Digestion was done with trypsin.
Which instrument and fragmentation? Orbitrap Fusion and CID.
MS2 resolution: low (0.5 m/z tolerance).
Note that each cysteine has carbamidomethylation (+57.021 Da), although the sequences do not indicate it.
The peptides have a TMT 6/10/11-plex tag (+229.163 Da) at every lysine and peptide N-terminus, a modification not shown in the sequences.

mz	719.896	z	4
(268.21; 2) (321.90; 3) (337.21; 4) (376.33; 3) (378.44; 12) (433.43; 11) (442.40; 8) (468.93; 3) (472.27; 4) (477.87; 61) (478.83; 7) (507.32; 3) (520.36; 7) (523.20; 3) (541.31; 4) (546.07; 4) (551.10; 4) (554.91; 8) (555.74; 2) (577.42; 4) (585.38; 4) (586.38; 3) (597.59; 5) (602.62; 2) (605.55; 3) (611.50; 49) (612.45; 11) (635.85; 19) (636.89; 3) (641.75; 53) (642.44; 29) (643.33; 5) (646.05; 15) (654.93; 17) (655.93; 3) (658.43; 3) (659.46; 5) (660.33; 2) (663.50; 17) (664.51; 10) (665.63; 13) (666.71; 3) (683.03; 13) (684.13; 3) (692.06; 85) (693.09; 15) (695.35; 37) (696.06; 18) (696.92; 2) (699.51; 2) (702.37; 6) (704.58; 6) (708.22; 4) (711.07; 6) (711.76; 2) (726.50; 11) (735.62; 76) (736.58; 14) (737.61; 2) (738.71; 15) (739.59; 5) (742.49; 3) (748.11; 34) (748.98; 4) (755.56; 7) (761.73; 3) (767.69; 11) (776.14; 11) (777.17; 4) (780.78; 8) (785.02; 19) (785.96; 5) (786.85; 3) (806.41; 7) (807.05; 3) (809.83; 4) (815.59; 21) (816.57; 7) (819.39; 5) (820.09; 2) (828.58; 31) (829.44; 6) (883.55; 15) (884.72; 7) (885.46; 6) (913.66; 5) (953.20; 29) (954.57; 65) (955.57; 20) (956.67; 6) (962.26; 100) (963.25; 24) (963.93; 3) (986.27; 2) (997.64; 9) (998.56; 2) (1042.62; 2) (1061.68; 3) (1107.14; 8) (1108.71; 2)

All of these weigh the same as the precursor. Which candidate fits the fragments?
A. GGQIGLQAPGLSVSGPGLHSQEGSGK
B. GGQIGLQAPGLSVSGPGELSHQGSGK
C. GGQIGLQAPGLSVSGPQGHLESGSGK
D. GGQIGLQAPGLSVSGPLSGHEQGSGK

C, GGQIGLQAPGLSVSGPQGHLESGSGK.

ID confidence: 0.99
Annotated peaks: 376.33 (y(1)); 378.44 (b(6)++); 433.43 (y(2)); 472.27 (b(3)); 477.87 (b(8)++); 520.36 (y(3)); 577.42 (y(4)); 585.38 (b(4)); 611.50 (b(11)++); 641.75 (y(18)+++); 642.44 (b(5)); 643.33 (b(5) M+1); 663.50 (y(11)++); 665.63 (y(19)+++); 692.06 (y(12)++); 695.35 (b(13)-H2O++); 726.50 (y(13)-H2O++); 735.62 (y(13)++); 748.11 (b(14)++); 755.56 (b(6)); 767.69 (b(15)-H2O++); 785.02 (y(14)++); 828.58 (y(15)++); 883.55 (b(7)); 884.72 (b(7) M+1); 953.20 (y(18)-H2O++); 954.57 (b(8)); 955.57 (b(8) M+1); 962.26 (y(18)++); 997.64 (y(19)++); 1108.71 (b(10))